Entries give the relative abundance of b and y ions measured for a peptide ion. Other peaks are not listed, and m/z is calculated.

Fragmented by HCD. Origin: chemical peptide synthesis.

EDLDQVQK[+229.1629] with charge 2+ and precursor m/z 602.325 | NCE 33
1. 245.077:0.21 b2
2. 358.161:0.05 b3
3. 366.234:0.01 y4 2+
4. 376.276:0.40 y1
5. 423.748:0.01 y5 2+
6. 473.188:0.06 b4
7. 504.334:1.00 y2
8. 601.246:0.07 b5
9. 603.403:0.47 y3
10. 700.315:0.03 b6
11. 731.461:0.13 y4
12. 846.488:0.13 y5

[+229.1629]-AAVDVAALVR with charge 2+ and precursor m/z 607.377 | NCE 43
1. 175.119:0.62 y1
2. 274.187:0.07 y2
3. 301.207:0.28 b1
4. 372.244:0.27 b2
5. 387.271:0.05 y3
6. 458.309:0.05 y4
7. 471.313:0.13 b3
8. 529.346:0.07 y5
9. 586.340:1.00 b4
10. 628.414:0.52 y6
11. 685.408:0.48 b5
12. 743.441:0.06 y7
13. 756.445:0.48 b6
14. 827.482:0.29 b7
15. 842.509:0.04 y8
16. 913.547:0.09 y9
17. 940.567:0.03 b8

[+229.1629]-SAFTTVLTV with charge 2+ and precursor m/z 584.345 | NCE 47
1. 118.086:0.13 y1
2. 219.134:0.37 y2
3. 317.202:0.37 b1
4. 388.239:1.00 b2
5. 535.308:0.80 b3
6. 636.355:0.91 b4
7. 737.403:0.71 b5
8. 836.472:0.08 b6

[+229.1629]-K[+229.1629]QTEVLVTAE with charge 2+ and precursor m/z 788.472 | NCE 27
1. 148.060:0.06 y1
2. 219.098:0.07 y2
3. 320.145:0.08 y3
4. 419.214:0.02 y4
5. 522.826:0.44 b5 2+
6. 532.298:0.02 y5
7. 579.368:1.00 b6 2+
8. 587.428:0.02 b1
9. 628.903:0.94 b7 2+
10. 679.426:0.49 b8 2+
11. 714.945:0.62 b9 2+
12. 945.577:0.05 b4
13. 1044.645:0.07 b5
14. 1157.729:0.09 b6
15. 1256.798:0.07 b7

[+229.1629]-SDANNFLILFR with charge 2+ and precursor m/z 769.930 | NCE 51
1. 175.119:0.76 y1
2. 317.202:0.23 b1
3. 322.187:0.16 y2
4. 432.229:1.00 b2
5. 435.271:0.10 y3
6. 503.266:0.38 b3
7. 548.355:0.05 y4
8. 617.309:0.81 b4
9. 661.440:0.03 y5
10. 731.352:1.00 b5
11. 808.508:0.01 y6
12. 878.421:0.18 b6
13. 991.505:0.03 b7
14. 1107.631:0.02 y9

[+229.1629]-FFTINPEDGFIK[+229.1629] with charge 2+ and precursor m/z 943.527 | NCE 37
1. 376.276:0.94 y1
2. 377.239:0.81 b1
3. 489.360:0.36 y2
4. 517.790:0.02 y7 2+
5. 524.307:0.64 b2
6. 625.355:1.00 b3
7. 636.428:0.10 y3
8. 693.450:0.91 y4
9. 738.439:0.40 b4
10. 808.477:0.23 y5
11. 852.482:0.58 b5
12. 937.519:0.05 y6
13. 949.534:0.02 b6
14. 1034.572:0.55 y7
15. 1078.577:0.04 b7
16. 1148.615:0.21 y8
17. 1193.604:0.15 b8
18. 1250.625:0.04 b9
19. 1261.699:0.06 y9
20. 1362.747:0.06 y10
21. 1397.694:0.05 b10
22. 1509.815:0.05 y11
23. 1510.778:0.05 b11

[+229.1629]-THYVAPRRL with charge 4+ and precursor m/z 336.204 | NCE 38
1. 132.102:0.01 y1
2. 234.642:0.14 b2 2+
3. 271.182:0.22 y4 2+
4. 288.203:0.18 y2
5. 306.701:0.27 y5 2+
6. 316.174:0.08 b3 2+
7. 331.218:1.00 b1
8. 337.866:0.04 y8 3+
9. 352.205:0.02 b7 3+
10. 356.235:0.50 y6 2+
11. 365.708:0.01 b4 2+
12. 437.767:0.40 y7 2+
13. 449.753:0.03 b6 2+
14. 468.277:0.64 b2
15. 506.296:0.03 y8 2+
16. 541.357:0.06 y4
17. 612.394:0.09 y5
18. 631.340:0.04 b3
19. 711.462:0.03 y6